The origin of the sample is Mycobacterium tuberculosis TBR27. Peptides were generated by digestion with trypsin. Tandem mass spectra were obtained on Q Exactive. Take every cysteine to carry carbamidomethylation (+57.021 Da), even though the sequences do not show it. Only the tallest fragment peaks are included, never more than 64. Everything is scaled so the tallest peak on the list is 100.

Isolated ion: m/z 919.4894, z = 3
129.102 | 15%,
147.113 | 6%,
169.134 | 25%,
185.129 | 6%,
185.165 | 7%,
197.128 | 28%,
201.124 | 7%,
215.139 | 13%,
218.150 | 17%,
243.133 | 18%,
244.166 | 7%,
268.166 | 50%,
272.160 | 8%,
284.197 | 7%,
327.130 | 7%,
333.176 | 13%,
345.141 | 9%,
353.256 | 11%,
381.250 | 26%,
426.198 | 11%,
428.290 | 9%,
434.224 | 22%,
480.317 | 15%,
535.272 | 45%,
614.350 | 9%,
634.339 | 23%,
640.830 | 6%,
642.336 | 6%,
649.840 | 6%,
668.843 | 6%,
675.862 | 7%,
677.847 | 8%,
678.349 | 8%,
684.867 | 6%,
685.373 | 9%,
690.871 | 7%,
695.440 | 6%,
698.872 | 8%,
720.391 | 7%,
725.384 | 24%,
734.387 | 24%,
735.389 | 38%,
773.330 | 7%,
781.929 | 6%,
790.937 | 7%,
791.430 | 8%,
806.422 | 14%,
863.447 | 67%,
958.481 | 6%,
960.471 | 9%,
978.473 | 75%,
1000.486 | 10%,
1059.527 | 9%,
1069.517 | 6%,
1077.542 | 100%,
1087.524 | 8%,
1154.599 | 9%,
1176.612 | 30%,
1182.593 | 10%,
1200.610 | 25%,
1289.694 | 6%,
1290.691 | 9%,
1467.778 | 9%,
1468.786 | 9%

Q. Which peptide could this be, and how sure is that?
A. LESEQGEKVSLPVALVVDGATVTTDAK
Conf.: confident, 99%

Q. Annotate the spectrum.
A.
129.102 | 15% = y1-H2O,
147.113 | 6% = y1,
169.134 | 25% = int(PV-CO),
185.129 | 6% = int(AL),
185.165 | 7% = unknown,
197.128 | 28% = int(PV),
201.124 | 7% = y2-NH3,
215.139 | 13% = a2,
218.150 | 17% = y2,
243.133 | 18% = b2,
244.166 | 7% = unknown,
268.166 | 50% = int(PVA),
272.160 | 8% = int(ATV),
284.197 | 7% = int(VAL),
327.130 | 7% = int(SEQ-H2O),
333.176 | 13% = y3,
345.141 | 9% = int(SEQ),
353.256 | 11% = unknown,
381.250 | 26% = int(LPVA),
426.198 | 11% = unknown,
428.290 | 9% = int(KVSL),
434.224 | 22% = y4,
480.317 | 15% = int(PVALV),
535.272 | 45% = y5,
614.350 | 9% = unknown,
634.339 | 23% = y6,
640.830 | 6% = unknown,
642.336 | 6% = unknown,
649.840 | 6% = unknown,
668.843 | 6% = unknown,
675.862 | 7% = unknown,
677.847 | 8% = unknown,
678.349 | 8% = unknown,
684.867 | 6% = unknown,
685.373 | 9% = unknown,
690.871 | 7% = unknown,
695.440 | 6% = unknown,
698.872 | 8% = b13 2+,
720.391 | 7% = unknown,
725.384 | 24% = b14-H2O 2+,
734.387 | 24% = b14 2+,
735.389 | 38% = y7,
773.330 | 7% = b7,
781.929 | 6% = b15-H2O 2+,
790.937 | 7% = b15 2+,
791.430 | 8% = b15 2+ isotope,
806.422 | 14% = y8,
863.447 | 67% = y9,
958.481 | 6% = unknown,
960.471 | 9% = y10-H2O,
978.473 | 75% = y10,
1000.486 | 10% = b9,
1059.527 | 9% = y11-H2O,
1069.517 | 6% = b10-H2O,
1077.542 | 100% = y11,
1087.524 | 8% = b10,
1154.599 | 9% = unknown,
1176.612 | 30% = y12,
1182.593 | 10% = b11-H2O,
1200.610 | 25% = b11,
1289.694 | 6% = y13,
1290.691 | 9% = y13 isotope,
1467.778 | 9% = b14,
1468.786 | 9% = b14 isotope

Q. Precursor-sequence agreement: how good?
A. Computed m/z 919.4903, giving -1.0 ppm error.

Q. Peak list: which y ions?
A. y1, y2, y3, y4, y5, y6, y7, y8, y9, y10, y11, y12 and y13.

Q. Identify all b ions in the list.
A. b2, b7, b9, b10, b11, b13, b14 and b15.

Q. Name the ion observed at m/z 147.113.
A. The peak at m/z 147.113 is the ion y1, which here means the last residue (K), charge 1+.